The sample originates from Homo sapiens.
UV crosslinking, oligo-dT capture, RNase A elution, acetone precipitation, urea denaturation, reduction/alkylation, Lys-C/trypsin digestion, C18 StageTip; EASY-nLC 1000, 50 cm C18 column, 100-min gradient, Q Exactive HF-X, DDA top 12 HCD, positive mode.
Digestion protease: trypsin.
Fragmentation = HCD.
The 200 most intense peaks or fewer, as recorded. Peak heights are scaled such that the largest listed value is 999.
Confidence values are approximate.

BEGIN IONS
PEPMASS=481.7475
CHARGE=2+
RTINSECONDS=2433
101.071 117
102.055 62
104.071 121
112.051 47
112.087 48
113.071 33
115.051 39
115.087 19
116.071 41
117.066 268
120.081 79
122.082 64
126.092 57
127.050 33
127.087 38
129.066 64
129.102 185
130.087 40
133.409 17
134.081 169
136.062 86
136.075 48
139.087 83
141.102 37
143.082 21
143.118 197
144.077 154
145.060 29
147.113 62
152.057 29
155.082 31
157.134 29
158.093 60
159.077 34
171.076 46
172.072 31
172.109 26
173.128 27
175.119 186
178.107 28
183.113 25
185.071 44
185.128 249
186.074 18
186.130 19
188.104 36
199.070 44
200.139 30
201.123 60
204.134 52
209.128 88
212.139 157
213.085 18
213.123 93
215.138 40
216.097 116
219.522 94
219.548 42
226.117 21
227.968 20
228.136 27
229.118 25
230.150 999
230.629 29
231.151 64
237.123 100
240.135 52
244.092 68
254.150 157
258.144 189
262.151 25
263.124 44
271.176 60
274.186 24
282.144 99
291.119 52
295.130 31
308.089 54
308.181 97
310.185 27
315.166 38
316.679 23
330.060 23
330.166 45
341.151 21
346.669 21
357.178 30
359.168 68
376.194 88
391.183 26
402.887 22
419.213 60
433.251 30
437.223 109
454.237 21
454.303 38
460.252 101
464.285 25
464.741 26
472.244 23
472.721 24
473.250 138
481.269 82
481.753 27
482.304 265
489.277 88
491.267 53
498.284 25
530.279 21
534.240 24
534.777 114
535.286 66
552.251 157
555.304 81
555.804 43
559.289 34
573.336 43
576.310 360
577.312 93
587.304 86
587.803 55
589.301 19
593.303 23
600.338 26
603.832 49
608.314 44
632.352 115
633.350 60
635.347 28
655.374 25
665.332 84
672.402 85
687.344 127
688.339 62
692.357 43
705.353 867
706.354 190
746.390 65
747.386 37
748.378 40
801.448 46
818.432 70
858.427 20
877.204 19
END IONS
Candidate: (cam)-SLESINSR, probability 80%
Fragment ions: [(102.055, "E immonium"), (112.087, "R-NH3 immonium"), (117.066, "a(1)"), (145.060, "b(1)"), (158.093, "y(1)-NH3"), (175.119, "y(1)"), (230.150, "a(2)"), (231.151, "a(2) iso1"), (240.135, "b(2)-H2O"), (258.144, "b(2)"), (262.151, "y(2)"), (315.166, "SIN internal"), (330.166, "LES internal"), (359.168, "y(3)-NH3"), (376.194, "y(3)"), (472.244, "y(4)-NH3"), (489.277, "y(4)"), (559.289, "y(5)-NH3"), (576.310, "y(5)"), (577.312, "y(5) iso1"), (587.304, "b(5)"), (687.344, "y(6)-H2O"), (705.353, "y(6)"), (706.354, "y(6) iso1"), (818.432, "y(7)")]